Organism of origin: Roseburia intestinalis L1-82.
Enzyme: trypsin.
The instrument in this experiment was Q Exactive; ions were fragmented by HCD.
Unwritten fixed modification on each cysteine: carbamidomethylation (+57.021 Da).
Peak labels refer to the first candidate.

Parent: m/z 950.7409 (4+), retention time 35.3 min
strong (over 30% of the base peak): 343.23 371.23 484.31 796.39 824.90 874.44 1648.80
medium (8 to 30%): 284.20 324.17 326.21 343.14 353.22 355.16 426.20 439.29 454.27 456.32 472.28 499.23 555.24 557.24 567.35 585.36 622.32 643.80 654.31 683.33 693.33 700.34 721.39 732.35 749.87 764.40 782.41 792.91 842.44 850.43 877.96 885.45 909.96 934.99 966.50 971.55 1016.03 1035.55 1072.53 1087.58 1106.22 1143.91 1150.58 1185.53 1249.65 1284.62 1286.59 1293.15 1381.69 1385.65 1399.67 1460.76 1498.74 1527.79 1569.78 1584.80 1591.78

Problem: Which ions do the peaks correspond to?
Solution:
- y5, 622.32
- y6, 721.39
- y7, 850.43
- y9, 1035.55
- y10, 1150.58
- y11, 1249.65
- y15, 1591.78
- y15++, 796.39
- y16, 1648.80
- y16++, 824.90
- y17++, 874.44
- y18++, 909.96
- y19++, 966.50
- y20++, 1016.03
- y25++, 1293.15
- y31+++, 1072.53
- y32+++, 1106.22
- y33+++, 1143.91
- b4, 371.23
- b5, 484.31
- b6, 585.36
- b17++, 885.45
- b18++, 934.99
- y9-CH4SO, 971.55
- y15-CH4SO, 1527.79
- y15-CH4SO++, 764.40
- y16-CH4SO, 1584.80
- y16-CH4SO++, 792.91
- y17-CH4SO++, 842.44
- y18-CH4SO++, 877.96
- b4-H2O, 353.22
- b6-H2O, 567.35
- a4, 343.23
- a5, 456.32
- internal-GII, 284.20
- internal-PGGM, 343.14
- internal-PQE, 355.16
- internal-PQEA, 426.20
- internal-PQEAE, 555.24
- internal-PGGMVD, 557.24
- internal-PQEAEV, 654.31

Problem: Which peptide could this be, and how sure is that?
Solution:
- SGIILTSSAQEKPQEAEVIAVGPGGMVDGKEVTM(+15.99)QVK: 0.99

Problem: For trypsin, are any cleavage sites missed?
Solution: The chain stayed uncut after K30, which makes 1.